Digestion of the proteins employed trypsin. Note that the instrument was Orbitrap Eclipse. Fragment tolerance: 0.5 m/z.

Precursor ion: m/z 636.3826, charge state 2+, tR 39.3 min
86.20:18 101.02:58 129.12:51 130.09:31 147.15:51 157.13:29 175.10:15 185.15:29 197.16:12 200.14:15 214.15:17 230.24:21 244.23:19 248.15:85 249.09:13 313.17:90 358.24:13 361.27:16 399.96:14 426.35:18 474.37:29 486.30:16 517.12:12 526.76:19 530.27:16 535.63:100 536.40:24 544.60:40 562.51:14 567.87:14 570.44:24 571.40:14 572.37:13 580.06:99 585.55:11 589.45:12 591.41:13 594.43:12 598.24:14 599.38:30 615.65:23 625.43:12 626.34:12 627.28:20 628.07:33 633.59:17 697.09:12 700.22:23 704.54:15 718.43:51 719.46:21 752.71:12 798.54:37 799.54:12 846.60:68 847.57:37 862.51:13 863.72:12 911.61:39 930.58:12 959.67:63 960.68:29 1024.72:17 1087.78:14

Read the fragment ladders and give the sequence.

The precursor sits at m/z 636.3826 with charge 2+, so the neutral mass is 1270.751 Da.

Here is the y series, read from the C-terminus and starting from water plus a proton (19.018):
y1 147.15: +128.13 = K/Q
y2 248.15: +101.00 = T
y3 361.27: +113.12 = L/I
y4 474.37: +113.10 = L/I
y5 589.45: +115.08 = D
y6 718.43: +128.98 = E
y7 846.60: +128.17 = K/Q
y8 959.67: +113.07 = L/I
y9 1087.78: +128.11 = K/Q
Gap between the last y ion and the whole peptide (MH+): 183.98 = a mass that would fit A + L/I, or P + S

b series, read from the N-terminus, starting from a proton (1.007):
b2 185.15: +184.14 = a mass that would fit A + L/I, or P + S
b3 313.17: +128.02 = K/Q
b4 426.35: +113.18 = L/I
b? 798.54: +372.19 = a gap consistent with W + W
b? 911.61: +113.07 = L/I
b? 1024.72: +113.11 = L/I
Step from the last b ion to MH+ less water: 229.03 = a mass that would fit D + N, or K/Q + T

Result: {184.14}(K/Q)L(K/Q)EDLLT(K/Q), incomplete where a mass is shown. Leu and Ile weigh the same, so both are written L.

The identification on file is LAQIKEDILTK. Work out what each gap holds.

The gap of 184.14 is LA, calculated 184.121.
The peptide's calculated mass is 1270.750 Da.

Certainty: 99%
Assignments: {"129.12": "y1-H2O", "147.15": "y1", "157.13": "a2", "185.15": "b2", "230.24": "y2-H2O", "248.15": "y2", "313.17": "b3", "361.27": "y3", "426.35": "b4", "474.37": "y4", "544.60": "y9 2+", "580.06": "y10 2+", "589.45": "y5", "627.28": "p-H2O 2+", "718.43": "y6", "719.46": "y6 iso1", "798.54": "b7", "799.54": "b7 iso1", "846.60": "y7", "847.57": "y7 iso1", "911.61": "b8", "959.67": "y8", "960.68": "y8 iso1", "1024.72": "b9", "1087.78": "y9"}